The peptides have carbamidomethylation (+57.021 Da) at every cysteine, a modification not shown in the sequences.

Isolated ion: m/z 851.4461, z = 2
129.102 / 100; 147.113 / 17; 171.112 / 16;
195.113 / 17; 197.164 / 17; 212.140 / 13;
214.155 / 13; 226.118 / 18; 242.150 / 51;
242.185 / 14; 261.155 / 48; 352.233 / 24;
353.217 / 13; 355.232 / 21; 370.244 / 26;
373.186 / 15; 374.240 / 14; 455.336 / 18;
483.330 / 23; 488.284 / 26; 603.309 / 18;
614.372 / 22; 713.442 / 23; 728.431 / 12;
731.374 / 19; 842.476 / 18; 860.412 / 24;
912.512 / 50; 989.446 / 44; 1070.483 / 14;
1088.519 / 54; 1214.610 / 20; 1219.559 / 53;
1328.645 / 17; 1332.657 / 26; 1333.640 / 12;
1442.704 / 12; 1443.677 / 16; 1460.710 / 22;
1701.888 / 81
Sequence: KLQLMVEEQDNLNK
Probability correct: 98%
Mods: none | Formula: C72H124N20O25S | Theoretical neutral mass: 1700.8767 Da | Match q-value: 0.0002 | Precursor neutral mass: 1700.878 Da
What each peak is: 147.113 (y_1), 261.155 (y_2), 374.240 (y_3), 488.284 (y_4), 603.309 (y_5), 731.374 (y_6), 860.412 (y_7), 989.446 (y_8), 1088.519 (y_9), 1219.559 (y_10), 1332.657 (y_11), 1460.710 (y_12), 242.185 (b_2), 370.244 (b_3), 483.330 (b_4), 614.372 (b_5), 713.442 (b_6), 842.476 (b_7), 1214.610 (b_10), 1328.645 (b_11), 129.102 (y_1-18), 1442.704 (y_12-18), 1443.677 (y_12-17), 352.233 (b_3-18), 353.217 (b_3-17), 455.336 (a_4), 1701.888 (p), 214.155 (internal LQ-28), 242.150 (internal LQ), 355.232 (internal LQL)

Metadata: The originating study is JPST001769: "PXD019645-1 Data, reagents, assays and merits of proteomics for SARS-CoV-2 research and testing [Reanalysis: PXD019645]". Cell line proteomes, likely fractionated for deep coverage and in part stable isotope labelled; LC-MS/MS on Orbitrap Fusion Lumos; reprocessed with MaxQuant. The protein sample was treated with trypsin for digestion. Instrument | Orbitrap Fusion Lumos.